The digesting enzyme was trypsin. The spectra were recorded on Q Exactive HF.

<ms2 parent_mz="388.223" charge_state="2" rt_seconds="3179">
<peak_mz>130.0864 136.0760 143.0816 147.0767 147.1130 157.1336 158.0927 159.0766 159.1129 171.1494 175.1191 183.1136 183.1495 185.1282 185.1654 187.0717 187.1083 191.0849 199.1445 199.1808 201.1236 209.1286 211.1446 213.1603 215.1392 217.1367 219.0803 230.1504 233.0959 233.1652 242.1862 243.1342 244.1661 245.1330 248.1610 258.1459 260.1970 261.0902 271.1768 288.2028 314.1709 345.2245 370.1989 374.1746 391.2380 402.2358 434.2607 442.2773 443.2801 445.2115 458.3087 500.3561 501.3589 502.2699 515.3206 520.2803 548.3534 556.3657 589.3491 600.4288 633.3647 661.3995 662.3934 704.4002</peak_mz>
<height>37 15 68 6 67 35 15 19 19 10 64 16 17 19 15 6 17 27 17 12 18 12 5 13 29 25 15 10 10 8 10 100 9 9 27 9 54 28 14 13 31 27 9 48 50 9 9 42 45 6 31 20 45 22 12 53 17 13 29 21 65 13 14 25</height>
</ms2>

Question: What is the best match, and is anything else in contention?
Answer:
* AALEMLK - 0.99

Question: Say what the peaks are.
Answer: 143.0816 = b2; 147.1130 = y1; 633.3647 = y5; 260.1970 = y2; 520.2803 = y4; 391.2380 = y3; 374.1746 = internal LEM; 130.0864 = y1-NH3; 314.1709 = internal ALE; 704.4002 = y6; 502.2699 = y4-H2O; 242.1862 = y2-H2O; 445.2115 = internal ALEM

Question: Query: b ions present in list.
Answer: b2.

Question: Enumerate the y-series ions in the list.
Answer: y1, y2, y3, y4, y5 and y6.